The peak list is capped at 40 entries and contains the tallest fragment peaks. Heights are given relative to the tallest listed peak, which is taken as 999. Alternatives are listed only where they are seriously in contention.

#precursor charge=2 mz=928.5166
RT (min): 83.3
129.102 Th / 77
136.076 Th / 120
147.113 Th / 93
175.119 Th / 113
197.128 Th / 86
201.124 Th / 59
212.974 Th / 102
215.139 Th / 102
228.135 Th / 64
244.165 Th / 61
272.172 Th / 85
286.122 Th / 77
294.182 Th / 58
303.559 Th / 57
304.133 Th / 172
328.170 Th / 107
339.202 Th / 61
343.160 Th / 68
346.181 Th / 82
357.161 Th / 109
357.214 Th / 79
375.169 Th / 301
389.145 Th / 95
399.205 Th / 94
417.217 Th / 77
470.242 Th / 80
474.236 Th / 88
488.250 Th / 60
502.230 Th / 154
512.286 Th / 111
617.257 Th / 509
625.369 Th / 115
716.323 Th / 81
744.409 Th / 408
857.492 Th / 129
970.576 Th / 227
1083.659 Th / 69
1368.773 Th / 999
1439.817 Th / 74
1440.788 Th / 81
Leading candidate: ITMAAPGMILLPVLMER
Certainty: 99%
Mods: none | Molecular formula: C83H146N20O21S3 | Calculated mass: 1855.0134 Da | Mass error: +2.8 ppm | Matched intensity: 60% | Source protein: Sideroflexin-2 (SFXN2, Q5EA43) | Residues whose order the peaks leave open: I1-T2, P6-M8, P12-E16
Fragment matches: 175.119 is y1, 744.409 is y6, 857.492 is y7, 970.576 is y8, 1083.659 is y9, 1368.773 is y12, 1439.817 is y13, 215.139 is b2, 346.181 is b3, 417.217 is b4, 488.250 is b5, 197.128 is b2-H2O, 328.170 is b3-H2O, 399.205 is b4-H2O, 470.242 is b5-H2O, 286.122 is int. PGM, 304.133 is int. TMA, 357.161 is int. APGM, 375.169 is int. TMAA

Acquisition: Biological source: Bos taurus. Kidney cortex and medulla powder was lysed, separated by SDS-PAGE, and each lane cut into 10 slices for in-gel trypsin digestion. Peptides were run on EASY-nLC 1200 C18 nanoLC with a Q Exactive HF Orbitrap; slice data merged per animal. Experimental condition: strain: German Holstein; material: kidney cortex and medulla; medium: total mixed ration, 15% crude protein. Proteolysis was carried out with trypsin. Measurements were performed with Q Exactive HF as the instrument.